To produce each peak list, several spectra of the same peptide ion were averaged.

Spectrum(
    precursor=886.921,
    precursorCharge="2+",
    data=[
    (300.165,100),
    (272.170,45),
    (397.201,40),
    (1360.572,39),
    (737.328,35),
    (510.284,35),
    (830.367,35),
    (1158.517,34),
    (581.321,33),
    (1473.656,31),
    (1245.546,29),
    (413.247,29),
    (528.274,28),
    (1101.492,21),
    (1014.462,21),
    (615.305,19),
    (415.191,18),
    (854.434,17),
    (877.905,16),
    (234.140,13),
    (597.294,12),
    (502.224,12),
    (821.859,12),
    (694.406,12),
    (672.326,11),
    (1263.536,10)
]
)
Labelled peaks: y2 at 234.140 | y3 at 397.201 | y4 at 510.284 | y5 at 581.321 | y6 at 694.406 | y7 at 854.434 | y8 at 1014.462 | y9 at 1101.492 | y10 at 1158.517 | y11 at 1245.546 | y12 at 1360.572 | y13 at 1473.656 | y13++ at 737.328 | y14++ at 830.367 | b2 at 300.165 | b3 at 413.247 | b4 at 528.274 | b5 at 615.305 | b6 at 672.326 | b11 at 1263.536 | y14-NH3++ at 821.859 | b5-H2O at 597.294 | a2 at 272.170 | precursor-H2O++ at 877.905 | int. WID at 415.191 | int. WIDS at 502.224
Best candidate: IWIDSGSC[+57.0215]C[+57.0215]LALYSK
ID confidence: secure, 99%
Lower-ranked matches: none close
Backbone bonds with an ion: 13 of 14

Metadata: Taxonomy: Zea mays. The fragments were produced by CID.